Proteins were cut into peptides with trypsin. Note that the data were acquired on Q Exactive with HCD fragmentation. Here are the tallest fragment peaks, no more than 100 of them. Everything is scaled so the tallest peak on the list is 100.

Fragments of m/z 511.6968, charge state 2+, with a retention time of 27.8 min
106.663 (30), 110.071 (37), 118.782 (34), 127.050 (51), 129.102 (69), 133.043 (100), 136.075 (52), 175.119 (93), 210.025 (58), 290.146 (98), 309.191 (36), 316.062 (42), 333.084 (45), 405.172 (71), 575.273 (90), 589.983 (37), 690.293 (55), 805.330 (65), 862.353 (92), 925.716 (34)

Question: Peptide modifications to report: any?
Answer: Yes (carbamidomethylation on C1).

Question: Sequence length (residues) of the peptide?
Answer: The peptide has 9 residues.

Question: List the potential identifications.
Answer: C[+57.0215]GDDGIDDR, 99%

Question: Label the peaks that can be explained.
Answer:
- 133.04: a(1)+
- 290.15: y(2)+
- 175.12: y(1)+
- 862.35: y(8)+
- 575.27: y(5)+
- 405.17: y(3)+
- 805.33: y(7)+
- 690.29: y(6)+
- 333.08: b(3)+